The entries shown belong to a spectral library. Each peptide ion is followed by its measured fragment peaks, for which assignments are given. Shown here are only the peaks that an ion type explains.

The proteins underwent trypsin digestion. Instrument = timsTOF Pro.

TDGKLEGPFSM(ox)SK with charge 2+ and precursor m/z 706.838
* 402.195 -> 5.3 = b4,
* 450.195 -> 3.5 = y4-H2O,
* 468.208 -> 3.6 = y4,
* 497.265 -> 9.7 = b5-H2O,
* 616.324 -> 5.7 = a6,
* 624.781 -> 4.2 = b12-H2O^2,
* 644.318 -> 3.5 = b6,
* 656.308 -> 4.0 = y12^2,
* 697.827 -> 3.5 = p-H2O^2,
* 698.333 -> 5.2 = p-NH3^2,
* 701.349 -> 3.7 = b7,
* 712.338 -> 9.0 = y6,
* 769.352 -> 18.0 = y7,
* 880.388 -> 10.3 = y8-H2O,
* 898.395 -> 30.2 = y8,
* 1011.485 -> 8.4 = y9,
* 1196.596 -> 2.0 = y11,
* 1412.667 -> 100.0 = p
How sure: confident, 99%